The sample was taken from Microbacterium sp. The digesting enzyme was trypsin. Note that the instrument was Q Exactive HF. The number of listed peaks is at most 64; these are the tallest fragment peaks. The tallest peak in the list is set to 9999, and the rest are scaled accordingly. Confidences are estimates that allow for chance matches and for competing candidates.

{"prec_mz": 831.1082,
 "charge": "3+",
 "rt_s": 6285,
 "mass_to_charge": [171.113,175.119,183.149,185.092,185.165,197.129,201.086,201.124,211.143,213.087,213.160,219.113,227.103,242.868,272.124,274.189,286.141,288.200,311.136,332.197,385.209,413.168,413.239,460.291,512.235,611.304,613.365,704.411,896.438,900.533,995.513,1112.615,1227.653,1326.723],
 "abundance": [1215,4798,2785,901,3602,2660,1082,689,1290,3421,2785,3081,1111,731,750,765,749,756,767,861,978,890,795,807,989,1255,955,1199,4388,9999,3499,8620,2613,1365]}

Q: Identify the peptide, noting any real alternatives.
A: VLAEAPDAEVVAVDPDPVMLATLR
ID confidence: 99%
Alternative assignments: nothing close

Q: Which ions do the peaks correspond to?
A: VA internal = 171.11, y1 = 175.12, PD-CO internal = 185.09, a2 = 185.17, PV internal = 197.13, AE internal = 201.09, PD internal = 213.09, b2 = 213.16, AEA internal = 272.12, AVD internal = 286.14, y2 = 288.20, LAEA internal = 385.21, EAPD internal = 413.17, b4 = 413.24, y4 = 460.29, PDAEV internal = 512.24, PDAEVV internal = 611.30, y6 = 704.41, b9 = 896.44, y8 = 900.53, b10 = 995.51, y10 = 1112.62, y11 = 1227.65, y12 = 1326.72

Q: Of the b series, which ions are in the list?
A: b2, b4, b9 and b10.

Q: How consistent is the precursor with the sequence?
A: The calculated m/z is 831.1086, so the error is -0.5 ppm.

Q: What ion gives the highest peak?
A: mz=900.533; ion=y8; description=the last 8 residues (PVMLATLR), charge 1+

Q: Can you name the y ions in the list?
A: y1, y2, y4, y6, y8, y10, y11 and y12.